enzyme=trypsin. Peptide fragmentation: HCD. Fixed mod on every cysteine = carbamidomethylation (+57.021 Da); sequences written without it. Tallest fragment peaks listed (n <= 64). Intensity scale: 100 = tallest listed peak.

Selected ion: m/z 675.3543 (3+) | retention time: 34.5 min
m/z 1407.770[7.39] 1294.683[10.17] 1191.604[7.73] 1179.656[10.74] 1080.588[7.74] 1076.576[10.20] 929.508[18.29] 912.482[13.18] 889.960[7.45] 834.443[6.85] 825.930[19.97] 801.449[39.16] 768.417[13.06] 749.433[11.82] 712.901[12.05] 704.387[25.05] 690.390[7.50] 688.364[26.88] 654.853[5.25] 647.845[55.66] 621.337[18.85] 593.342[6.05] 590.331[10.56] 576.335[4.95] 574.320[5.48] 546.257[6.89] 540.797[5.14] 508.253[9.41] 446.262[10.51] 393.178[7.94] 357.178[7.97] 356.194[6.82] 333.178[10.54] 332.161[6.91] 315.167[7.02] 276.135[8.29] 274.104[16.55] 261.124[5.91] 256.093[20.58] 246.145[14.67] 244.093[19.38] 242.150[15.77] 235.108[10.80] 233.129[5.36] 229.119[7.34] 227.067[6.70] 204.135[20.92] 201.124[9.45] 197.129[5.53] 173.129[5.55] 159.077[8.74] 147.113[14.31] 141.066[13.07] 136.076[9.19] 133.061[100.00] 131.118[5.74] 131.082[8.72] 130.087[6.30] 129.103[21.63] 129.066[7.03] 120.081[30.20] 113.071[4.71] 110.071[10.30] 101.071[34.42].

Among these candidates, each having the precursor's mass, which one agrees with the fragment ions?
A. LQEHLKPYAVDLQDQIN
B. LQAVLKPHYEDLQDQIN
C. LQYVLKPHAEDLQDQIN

A

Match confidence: 99%
Marked peaks:
  133.061 y1
  246.145 y2
  242.150 b2
  508.253 b4
  621.337 b5
  749.433 b6
  1080.588 b9
  540.797 b9^2
  1179.656 b10
  590.331 b10^2
  1294.683 b11
  647.845 b11^2
  1407.770 b12
  704.387 b12^2
  768.417 b13^2
  825.930 b14^2
  889.960 b15^2
  229.119 y2-NH3
  356.194 y3-H2O
  357.178 y3-NH3
  593.342 a5
  233.129 int(PY-CO)
  235.108 int(YA)
  244.093 int(QD)
  261.124 int(PY)
  332.161 int(PYA)
  546.257 int(PYAVD)
  101.071 Imm-Q
  110.071 Imm-H
  136.076 Imm-Y